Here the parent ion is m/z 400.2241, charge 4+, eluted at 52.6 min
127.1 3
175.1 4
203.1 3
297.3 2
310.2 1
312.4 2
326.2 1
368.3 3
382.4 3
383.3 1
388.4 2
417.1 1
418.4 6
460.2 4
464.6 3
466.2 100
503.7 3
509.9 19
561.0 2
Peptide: AMFKDGILEVHLPK
Est. probability: 99%
PTMs: none
Elemental formula: C74H120N18O19S
Calculated monoisotopic mass: 1596.8698 Da
Error: -1.6 ppm
Explained intensity: 83%
Measured neutral mass: 1596.867 Da
Order taken from the database: F3-I7, L8-K14
Explained peaks: 418.4 is y7++; 466.2 is y12+++; 509.9 is y13+++; 203.1 is b2+; 382.4 is b7++; 175.1 is a2+

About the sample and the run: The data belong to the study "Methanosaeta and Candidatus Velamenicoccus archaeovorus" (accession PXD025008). Sample conditions: run type: fraction series; organism: Methanosaeta and Candidatus Velamenicoccus archaeovorus (enrichment culture); material: cells; medium: methanogenic medium with limonene as carbon source; fraction: gel slice 10. Proteolysis was carried out with trypsin. MS2 spectra: CID, acquired on LTQ Orbitrap Velos. Fragment tolerance: 0.5 m/z.